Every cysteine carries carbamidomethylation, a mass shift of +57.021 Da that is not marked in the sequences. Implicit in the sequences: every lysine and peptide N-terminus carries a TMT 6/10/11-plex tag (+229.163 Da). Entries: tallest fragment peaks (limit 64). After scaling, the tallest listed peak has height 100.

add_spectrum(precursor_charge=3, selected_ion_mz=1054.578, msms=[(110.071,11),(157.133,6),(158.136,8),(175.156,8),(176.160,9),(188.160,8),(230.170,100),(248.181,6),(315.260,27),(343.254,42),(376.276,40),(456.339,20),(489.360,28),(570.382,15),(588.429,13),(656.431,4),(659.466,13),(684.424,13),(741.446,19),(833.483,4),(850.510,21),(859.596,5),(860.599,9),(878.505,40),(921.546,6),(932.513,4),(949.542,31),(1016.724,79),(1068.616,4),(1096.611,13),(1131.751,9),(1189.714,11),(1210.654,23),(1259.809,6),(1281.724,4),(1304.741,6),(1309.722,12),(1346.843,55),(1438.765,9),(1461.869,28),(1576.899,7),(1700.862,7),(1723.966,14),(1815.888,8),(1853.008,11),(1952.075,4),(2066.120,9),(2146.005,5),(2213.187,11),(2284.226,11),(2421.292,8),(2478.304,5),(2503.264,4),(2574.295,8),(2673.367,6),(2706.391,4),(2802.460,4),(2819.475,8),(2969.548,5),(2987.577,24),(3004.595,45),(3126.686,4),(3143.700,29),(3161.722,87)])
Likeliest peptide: ILNNGHAFNVEFDDSQDKAVLK
Assignment confidence: 99%
PTMs: only the fixed ones | Formula: C133[13C]12H228N33[15N]3O42 | Monoisotopic mass: 3160.7125 Da | Explained intensity: 83% | Backbone bonds with an ion: 21 of 21 | Taxon: Homo sapiens | Neutral mass: 3160.712 Da | Residues whose order the peaks leave open: none
Interpreted peaks:
m/z 230.170: intact tag
m/z 3161.722: prec
m/z 1016.724: y5
m/z 1346.843: y8
m/z 343.254: b1
m/z 376.276: y1
m/z 878.505: b6
m/z 949.542: b7
m/z 1461.869: y9
m/z 489.360: y2
m/z 315.260: a1
m/z 1210.654: b9
m/z 850.510: a6
m/z 456.339: b2
m/z 741.446: b5
m/z 570.382: b3
m/z 1723.966: y11
m/z 684.424: b4
m/z 659.466: y4
m/z 1096.611: b8
m/z 588.429: y3
m/z 1309.722: b10
m/z 2284.226: y16
m/z 1853.008: y12
m/z 2213.187: y15
m/z 110.071: imm. H
m/z 2066.120: y14
m/z 1131.751: y6
m/z 1438.765: b11
m/z 1815.888: b14
m/z 2574.295: b19
m/z 2819.475: y21
m/z 2421.292: y17
m/z 1576.899: y10
m/z 1700.862: b13
m/z 2673.367: b20
m/z 921.546: a7
m/z 1259.809: y7
m/z 2146.005: b17
m/z 2478.304: y18
m/z 2802.460: y21-NH3
m/z 2706.391: y20
m/z 656.431: a4
m/z 2503.264: b18
m/z 1952.075: y13
m/z 1068.616: a8
m/z 1281.724: a10
m/z 932.513: b7-NH3

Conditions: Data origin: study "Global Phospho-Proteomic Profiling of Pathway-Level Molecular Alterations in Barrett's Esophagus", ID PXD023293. Sample source (organism): Homo sapiens. Biopsies lysed in 8 M urea, homogenized, reduced/alkylated, trypsin digested, TMT-11plex labelled and pooled; offline reverse-phase fractionation (discovery cohort); TiO2 phosphopeptide enrichment; Easy nLC 1200 nanoflow LC on Q Exactive HF-X, HCD; MaxQuant search. Experimental condition: material: esophageal biopsy; multiplexed: Barrett's esophagus, paired adjacent normal and non-Barrett's control biopsies. Proteins were proteolysed with trypsin. Mass spectrometer: Q Exactive HF-X. Multiply charged fragments may be listed at their singly charged m/z, since the data were charge-deconvoluted.